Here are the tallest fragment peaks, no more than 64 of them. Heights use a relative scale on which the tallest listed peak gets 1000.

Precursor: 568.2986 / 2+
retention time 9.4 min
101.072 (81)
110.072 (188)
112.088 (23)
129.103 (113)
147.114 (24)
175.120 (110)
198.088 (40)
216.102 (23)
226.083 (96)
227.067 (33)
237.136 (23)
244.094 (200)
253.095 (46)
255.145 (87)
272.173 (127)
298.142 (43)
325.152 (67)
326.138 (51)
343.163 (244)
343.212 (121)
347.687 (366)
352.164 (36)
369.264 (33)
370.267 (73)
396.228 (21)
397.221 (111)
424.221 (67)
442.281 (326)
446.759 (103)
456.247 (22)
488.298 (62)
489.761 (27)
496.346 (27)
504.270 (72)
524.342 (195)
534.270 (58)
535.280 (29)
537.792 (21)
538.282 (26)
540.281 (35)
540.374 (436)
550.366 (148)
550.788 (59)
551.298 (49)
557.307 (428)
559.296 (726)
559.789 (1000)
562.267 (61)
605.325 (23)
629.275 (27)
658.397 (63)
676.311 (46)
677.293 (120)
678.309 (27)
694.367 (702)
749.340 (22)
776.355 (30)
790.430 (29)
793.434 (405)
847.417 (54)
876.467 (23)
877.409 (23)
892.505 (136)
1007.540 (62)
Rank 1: QDVVHDVAPR - 0.99
Molecular formula: C48H78N16O16 | Share of listed intensity explained: 78% | Bond coverage: 9 of 9 | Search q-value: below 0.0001 | Measured neutral mass: 1134.583 Da | Stretches of unproven order: none
Assignments:
101.072 (81) a1
110.072 (188) immonium H
112.088 (23) immonium R-NH3
129.103 (113) none
147.114 (24) none
175.120 (110) y1
198.088 (40) none
216.102 (23) a2
226.083 (96) b2-H2O
227.067 (33) b2-NH3
237.136 (23) internal VH
244.094 (200) b2
253.095 (46) internal HD
255.145 (87) y2-NH3
272.173 (127) y2
298.142 (43) none
325.152 (67) b3-H2O
326.138 (51) b3-NH3
343.163 (244) b3
343.212 (121) y3
347.687 (366) y6++
352.164 (36) internal VHD
369.264 (33) none
370.267 (73) none
396.228 (21) none
397.221 (111) y7++
424.221 (67) b4-H2O
442.281 (326) y4
446.759 (103) y8++
456.247 (22) none
488.298 (62) none
489.761 (27) none
496.346 (27) none
504.270 (72) y9++
524.342 (195) none
534.270 (58) none
535.280 (29) none
537.792 (21) none
538.282 (26) none
540.281 (35) y5-NH3
540.374 (436) none
550.366 (148) none
550.788 (59) none
551.298 (49) none
557.307 (428) y5
559.296 (726) p-H2O++
559.789 (1000) p-NH3++
562.267 (61) b5-NH3
605.325 (23) none
629.275 (27) none
658.397 (63) none
676.311 (46) b6-H2O
677.293 (120) b6-NH3
678.309 (27) none
694.367 (702) y6
749.340 (22) none
776.355 (30) b7-NH3
790.430 (29) none
793.434 (405) y7
847.417 (54) none
876.467 (23) none
877.409 (23) none
892.505 (136) y8
1007.540 (62) y9

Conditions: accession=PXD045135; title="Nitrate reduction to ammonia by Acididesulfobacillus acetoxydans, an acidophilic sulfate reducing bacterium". Sample from Acididesulfobacillus acetoxydans. The sample: strain: DSM 29876; material: cells; medium: anoxic basal medium with glycerol and yeast extract; time: mid-exponential phase; treatment: sulfate as electron acceptor (20 mM sulfate). Proteolysis was carried out with trypsin. Instrument: Orbitrap Exploris 480; fragmentation: HCD.